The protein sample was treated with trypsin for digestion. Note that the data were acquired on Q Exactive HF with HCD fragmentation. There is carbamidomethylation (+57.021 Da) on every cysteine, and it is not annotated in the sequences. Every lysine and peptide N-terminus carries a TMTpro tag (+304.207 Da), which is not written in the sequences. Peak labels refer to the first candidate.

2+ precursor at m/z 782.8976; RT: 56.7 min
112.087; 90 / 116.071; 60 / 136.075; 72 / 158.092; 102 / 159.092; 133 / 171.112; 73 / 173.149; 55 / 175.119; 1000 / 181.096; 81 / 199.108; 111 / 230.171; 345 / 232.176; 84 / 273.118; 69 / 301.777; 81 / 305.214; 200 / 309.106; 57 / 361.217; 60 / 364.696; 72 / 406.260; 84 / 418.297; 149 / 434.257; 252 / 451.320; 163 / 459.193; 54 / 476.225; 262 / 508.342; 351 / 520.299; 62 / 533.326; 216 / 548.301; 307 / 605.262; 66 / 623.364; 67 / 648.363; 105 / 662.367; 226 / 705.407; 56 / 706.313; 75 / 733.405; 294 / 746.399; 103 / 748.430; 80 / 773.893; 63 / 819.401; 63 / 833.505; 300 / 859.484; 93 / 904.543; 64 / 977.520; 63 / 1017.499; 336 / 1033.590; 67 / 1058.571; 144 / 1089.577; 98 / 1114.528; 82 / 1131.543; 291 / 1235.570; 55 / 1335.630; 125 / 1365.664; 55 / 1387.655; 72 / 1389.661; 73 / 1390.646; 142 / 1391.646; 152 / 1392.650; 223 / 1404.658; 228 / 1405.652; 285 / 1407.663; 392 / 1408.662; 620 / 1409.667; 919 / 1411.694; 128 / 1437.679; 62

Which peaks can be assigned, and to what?
| m/z | ion |
|---|---|
| 112.087 | Imm-R-17 |
| 158.092 | y1-17 |
| 159.092 | Imm-W |
| 175.119 | y1 |
| 273.118 | y2-17 |
| 305.214 | cleaved tag |
| 406.260 | a1 |
| 434.257 | b1 |
| 459.193 | y3-17 |
| 476.225 | y3 |
| 520.299 | a2 |
| 548.301 | b2 |
| 605.262 | y4 |
| 706.313 | y5 |
| 746.399 | b4 |
| 773.893 | prec-18^2 |
| 819.401 | y6 |
| 859.484 | b5 |
| 1017.499 | y8 |
| 1089.577 | b7 |
| 1131.543 | y9 |

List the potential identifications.
ENPTLTEWDR
Confidence: very high, 99%
Likely co-fragmented peptide: IDEAPLDGK, 2+, precursor 783.45. Ions: y1 451.320, y2 508.342, b2 533.326, y3 623.364, b3 662.367, b4 733.405, y5 833.505, y6 904.543, y7 1033.590, b7 1058.571